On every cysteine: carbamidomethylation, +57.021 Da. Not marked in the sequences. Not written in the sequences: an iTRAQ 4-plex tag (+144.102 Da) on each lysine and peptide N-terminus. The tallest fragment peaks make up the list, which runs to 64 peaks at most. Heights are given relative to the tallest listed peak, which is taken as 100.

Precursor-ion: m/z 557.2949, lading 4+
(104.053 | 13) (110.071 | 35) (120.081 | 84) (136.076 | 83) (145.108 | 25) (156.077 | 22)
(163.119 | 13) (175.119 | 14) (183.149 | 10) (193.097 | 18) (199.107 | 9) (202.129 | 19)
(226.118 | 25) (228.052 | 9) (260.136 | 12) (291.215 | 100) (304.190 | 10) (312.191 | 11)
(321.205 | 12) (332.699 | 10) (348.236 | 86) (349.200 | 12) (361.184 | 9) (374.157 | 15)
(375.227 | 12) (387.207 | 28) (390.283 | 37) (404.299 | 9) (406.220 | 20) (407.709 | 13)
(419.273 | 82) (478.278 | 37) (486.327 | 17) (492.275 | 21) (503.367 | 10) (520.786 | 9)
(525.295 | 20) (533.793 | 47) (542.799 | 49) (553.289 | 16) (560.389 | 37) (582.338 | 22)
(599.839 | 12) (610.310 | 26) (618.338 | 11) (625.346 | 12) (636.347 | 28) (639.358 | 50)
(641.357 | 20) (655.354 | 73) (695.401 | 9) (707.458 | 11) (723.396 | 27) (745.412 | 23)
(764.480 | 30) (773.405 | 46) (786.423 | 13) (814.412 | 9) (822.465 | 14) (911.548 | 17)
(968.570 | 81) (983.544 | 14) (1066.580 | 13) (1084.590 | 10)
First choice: YGLSAHPITPQMFGYAGK (high, 99%)
Modified residues: only the fixed ones
Elemental formula: C98[13C]6H156N24[15N]2O26S
Explained intensity: 62%
Backbone bonds with an ion: 12 of 17
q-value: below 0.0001
Observed mass: 2225.150 Da
Residues the ladder does not order: Y1-L3, S4-A5, P7-I8, P10-Q11
Identified fragments:
  291.22 y(1)
  348.24 y(2)
  120.08 immonium F
  136.08 immonium Y
  419.27 y(3)
  655.35 b(11)^2
  639.36 y(5)
  542.80 b(9)^2
  533.79 b(9)-H2O^2
  773.41 b(6)
  478.28 b(3)
  110.07 immonium H
  387.21 b(6)^2
  636.35 b(5)
  145.11 tag ion
  226.12 int PQ
  745.41 a(6)
  582.34 y(4)
  492.28 b(8)^2
  983.54 b(8)
  104.05 immonium M
  786.42 y(6)
  1066.58 b(9)-H2O
  312.19 int PIT
  618.34 b(5)-H2O
  1084.59 b(9)
  814.41 b(14)-NH3^2
  199.11 int TP

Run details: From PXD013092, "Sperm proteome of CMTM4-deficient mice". Sample origin: Mus musculus. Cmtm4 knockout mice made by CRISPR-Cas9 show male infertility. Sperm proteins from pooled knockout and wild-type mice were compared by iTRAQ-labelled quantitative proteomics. Digestion of the proteins employed trypsin. These spectra were measured on Q Exactive.